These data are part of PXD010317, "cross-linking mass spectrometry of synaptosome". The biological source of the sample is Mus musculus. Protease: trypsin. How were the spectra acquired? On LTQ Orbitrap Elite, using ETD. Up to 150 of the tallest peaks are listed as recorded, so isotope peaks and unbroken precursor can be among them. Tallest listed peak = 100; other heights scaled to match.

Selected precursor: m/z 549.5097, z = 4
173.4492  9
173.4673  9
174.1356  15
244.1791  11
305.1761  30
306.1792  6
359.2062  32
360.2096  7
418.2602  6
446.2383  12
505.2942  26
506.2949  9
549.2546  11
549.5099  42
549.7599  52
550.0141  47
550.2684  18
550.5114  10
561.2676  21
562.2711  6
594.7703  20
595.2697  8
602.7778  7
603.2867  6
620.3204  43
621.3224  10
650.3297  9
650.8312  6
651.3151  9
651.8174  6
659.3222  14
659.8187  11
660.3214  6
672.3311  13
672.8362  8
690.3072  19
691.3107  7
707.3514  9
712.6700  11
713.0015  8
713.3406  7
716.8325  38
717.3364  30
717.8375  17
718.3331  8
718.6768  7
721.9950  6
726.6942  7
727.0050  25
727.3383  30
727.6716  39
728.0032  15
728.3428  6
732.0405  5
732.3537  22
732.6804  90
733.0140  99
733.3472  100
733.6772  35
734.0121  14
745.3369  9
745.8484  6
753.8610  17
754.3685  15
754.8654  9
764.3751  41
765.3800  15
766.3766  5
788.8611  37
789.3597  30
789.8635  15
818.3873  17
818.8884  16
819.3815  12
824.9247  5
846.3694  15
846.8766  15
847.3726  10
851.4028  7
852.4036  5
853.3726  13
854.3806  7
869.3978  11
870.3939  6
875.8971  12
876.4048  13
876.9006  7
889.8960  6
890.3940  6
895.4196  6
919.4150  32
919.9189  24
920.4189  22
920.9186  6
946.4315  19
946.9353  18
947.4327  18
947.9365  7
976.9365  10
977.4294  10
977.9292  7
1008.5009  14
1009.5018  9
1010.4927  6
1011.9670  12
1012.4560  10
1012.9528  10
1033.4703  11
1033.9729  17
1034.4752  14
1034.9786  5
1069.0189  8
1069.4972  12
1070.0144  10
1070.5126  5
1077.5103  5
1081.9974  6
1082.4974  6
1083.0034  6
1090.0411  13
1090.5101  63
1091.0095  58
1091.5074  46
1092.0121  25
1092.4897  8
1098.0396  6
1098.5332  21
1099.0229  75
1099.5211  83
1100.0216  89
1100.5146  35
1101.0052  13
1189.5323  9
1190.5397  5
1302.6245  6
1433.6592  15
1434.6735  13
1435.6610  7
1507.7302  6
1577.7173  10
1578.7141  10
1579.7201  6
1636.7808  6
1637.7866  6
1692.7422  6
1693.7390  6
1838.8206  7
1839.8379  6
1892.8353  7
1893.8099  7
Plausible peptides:
#1 RMLSDSGMITPHYEDSDLK [99%]
Mods: none; Monoisotopic mass: 2194.0035 Da; Explained intensity: 44%; Bond coverage: 16 of 18; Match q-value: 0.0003; Source protein: Diacylglycerol kinase iota (Dgki, D3YWQ0); Protein positions: 878-896; Taxon: Mus musculus; Measured neutral mass: 2194.010 Da; Residues whose order the peaks leave open: T10-H12
Annotated peaks: 174.1356 (c1); 244.1791 (z2); 305.1761 (c2); 306.1792 (c2 13C); 359.2062 (z3); 360.2096 (z3 13C); 418.2602 (c3); 446.2383 (z4); 505.2942 (c4); 506.2949 (c4 13C); 549.5099 (prec++++); 549.7599 (prec++++ 13C); 550.0141 (prec++++ 13C2); 550.2684 (prec++++ 13C3); 561.2676 (z5); 562.2711 (z5+H); 594.7703 (z10++); 595.2697 (z10++ 13C); 620.3204 (c5); 621.3224 (c5 13C); 651.3151 (z11++); 651.8174 (z11++ 13C); 672.3311 (c12++); 672.8362 (c12++ 13C); 690.3072 (z6); 691.3107 (z6 13C); 707.3514 (c6); 745.3369 (z13++); 753.8610 (c13++); 754.3685 (c13++ 13C); 754.8654 (c13++ 13C2); 764.3751 (c7); 765.3800 (c7 13C); 766.3766 (c7 13C2); 788.8611 (z14++); 789.3597 (z14++ 13C); 789.8635 (z14++ 13C2); 818.3873 (c14++); 818.8884 (c14++ 13C); 846.3694 (z15++); 846.8766 (z15++ 13C); 847.3726 (z15++ 13C2); 853.3726 (z7); 854.3806 (z7+H); 875.8971 (c15++); 876.4048 (c15++ 13C); 876.9006 (c15++ 13C2); 889.8960 (z16++); 890.3940 (z16++ 13C); 895.4196 (c8); 919.4150 (c16++); 919.9189 (c16++ 13C); 920.4189 (c16++ 13C2); 920.9186 (c16++ 13C3); 946.4315 (z17++); 946.9353 (z17++ 13C); 947.4327 (z17++ 13C2); 947.9365 (z17++ 13C3); 976.9365 (c17++); 977.4294 (c17++ 13C); 977.9292 (c17++ 13C2); 1008.5009 (c9); 1009.5018 (c9 13C); 1033.4703 (c18++); 1033.9729 (c18++ 13C); 1034.4752 (c18++ 13C2); 1034.9786 (c18++ 13C3); 1302.6245 (z11+H); 1433.6592 (z12+H); 1434.6735 (z12+H 13C); 1577.7173 (z14+H); 1578.7141 (z14+H 13C); 1579.7201 (z14+H 13C2); 1692.7422 (z15+H); 1693.7390 (z15+H 13C)